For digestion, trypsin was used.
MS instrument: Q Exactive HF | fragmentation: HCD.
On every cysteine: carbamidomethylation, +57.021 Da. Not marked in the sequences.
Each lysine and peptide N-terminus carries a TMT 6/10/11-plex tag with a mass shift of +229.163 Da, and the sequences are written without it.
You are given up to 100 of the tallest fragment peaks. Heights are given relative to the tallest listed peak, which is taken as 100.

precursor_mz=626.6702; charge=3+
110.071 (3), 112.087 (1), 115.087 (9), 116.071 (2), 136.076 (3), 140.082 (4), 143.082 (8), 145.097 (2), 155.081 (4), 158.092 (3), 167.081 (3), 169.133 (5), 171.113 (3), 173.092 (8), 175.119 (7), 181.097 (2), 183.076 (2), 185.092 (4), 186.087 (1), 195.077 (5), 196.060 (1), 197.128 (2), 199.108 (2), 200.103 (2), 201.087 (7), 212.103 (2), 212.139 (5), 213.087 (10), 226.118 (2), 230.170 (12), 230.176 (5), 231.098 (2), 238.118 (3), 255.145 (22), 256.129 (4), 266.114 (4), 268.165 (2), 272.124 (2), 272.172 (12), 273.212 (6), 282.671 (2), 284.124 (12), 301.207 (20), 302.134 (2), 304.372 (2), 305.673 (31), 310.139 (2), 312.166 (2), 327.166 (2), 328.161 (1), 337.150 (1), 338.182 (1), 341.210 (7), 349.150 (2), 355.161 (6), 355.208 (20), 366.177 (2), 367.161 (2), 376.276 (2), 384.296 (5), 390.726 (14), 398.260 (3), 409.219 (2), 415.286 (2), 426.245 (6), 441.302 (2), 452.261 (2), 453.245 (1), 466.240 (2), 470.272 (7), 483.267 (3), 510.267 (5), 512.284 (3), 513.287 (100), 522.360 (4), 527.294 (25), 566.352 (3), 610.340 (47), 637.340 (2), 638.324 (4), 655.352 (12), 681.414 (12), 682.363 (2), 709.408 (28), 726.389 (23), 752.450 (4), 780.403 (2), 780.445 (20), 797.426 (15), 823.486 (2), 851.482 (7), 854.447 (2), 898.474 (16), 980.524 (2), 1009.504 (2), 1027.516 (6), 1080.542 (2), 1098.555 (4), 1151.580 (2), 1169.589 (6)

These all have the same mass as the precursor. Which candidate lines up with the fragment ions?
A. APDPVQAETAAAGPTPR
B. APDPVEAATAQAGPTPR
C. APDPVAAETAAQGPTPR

The peptide is APDPVAAETAAQGPTPR (C). Match counts for b and y ions: 10 for A, 14 for B and 19 for C.

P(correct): 99%
Peak identities:
* 112.087 = Imm-R-NH3
* 115.087 = AA-CO internal
* 143.082 = AA internal
* 145.097 = TA-CO internal
* 155.081 = GP internal
* 158.092 = y1-NH3
* 169.133 = PV-CO internal
* 171.113 = VA internal
* 173.092 = TA internal
* 175.119 = y1
* 181.097 = PT-H2O internal
* 183.076 = AE-H2O internal
* 185.092 = PD-CO internal
* 186.087 = QG internal
* 197.128 = PV internal
* 199.108 = PT internal
* 200.103 = AQ internal
* 201.087 = AE internal
* 213.087 = PD internal
* 230.170 = tag ion
* 231.098 = ET internal
* 238.118 = GPT-H2O internal
* 255.145 = y2-NH3
* 256.129 = GPT internal
* 268.165 = PVA internal
* 272.124 = AAE internal
* 272.172 = y2
* 273.212 = a1
* 284.124 = AET-H2O internal
* 301.207 = b1
* 302.134 = AET internal
* 310.139 = PDP internal
* 328.161 = AAQG internal
* 355.208 = y3-H2O
* 398.260 = b2
* 452.261 = y4-H2O
* 453.245 = y4-NH3
* 470.272 = y4
* 510.267 = y5-NH3
* 513.287 = b3
* 527.294 = y5
* 610.340 = b4
* 637.340 = y6-H2O
* 638.324 = y6-NH3
* 655.352 = y6
* 681.414 = a5
* 709.408 = b5
* 726.389 = y7
* 752.450 = a6
* 780.403 = y8-NH3
* 780.445 = b6
* 797.426 = y8
* 823.486 = a7
* 851.482 = b7
* 898.474 = y9
* 980.524 = b8
* 1009.504 = y10-H2O
* 1027.516 = y10
* 1080.542 = y11-H2O
* 1098.555 = y11
* 1151.580 = y12-H2O
* 1169.589 = y12